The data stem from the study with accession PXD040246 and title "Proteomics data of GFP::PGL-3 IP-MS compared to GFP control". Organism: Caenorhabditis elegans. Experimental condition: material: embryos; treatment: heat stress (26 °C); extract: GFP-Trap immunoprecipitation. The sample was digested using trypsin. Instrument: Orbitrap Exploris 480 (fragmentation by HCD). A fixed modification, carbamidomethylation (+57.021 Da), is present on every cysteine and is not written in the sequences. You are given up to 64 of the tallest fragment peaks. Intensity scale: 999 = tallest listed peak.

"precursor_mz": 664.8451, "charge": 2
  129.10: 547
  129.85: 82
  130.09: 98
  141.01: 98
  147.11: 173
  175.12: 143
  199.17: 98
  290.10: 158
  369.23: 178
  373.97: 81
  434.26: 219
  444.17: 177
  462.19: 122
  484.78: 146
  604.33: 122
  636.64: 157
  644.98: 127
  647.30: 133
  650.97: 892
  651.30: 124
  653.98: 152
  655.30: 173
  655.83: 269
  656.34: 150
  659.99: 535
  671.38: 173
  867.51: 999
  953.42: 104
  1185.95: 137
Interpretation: SSDATPVSSKPPR
Probability: 0.99
Elemental formula: C55H93N17O21; Precursor mass error: +1.8 ppm; Explained intensity: 38%; Protein match: Regulator of spindle assembly protein 2 (rsa-2, G5EFV3); Protein's organism: Caenorhabditis elegans; Order taken from the database: S1-D3, P6-V7, S8-K10
Fragment annotation: 175.12 -> y1 | 369.23 -> y3 | 671.38 -> y6 | 867.51 -> y8 | 434.26 -> y8(2+) | 484.78 -> y9(2+) | 290.10 -> b3 | 462.19 -> b5 | 444.17 -> b5-H2O | 656.34 -> precursor-NH3(2+)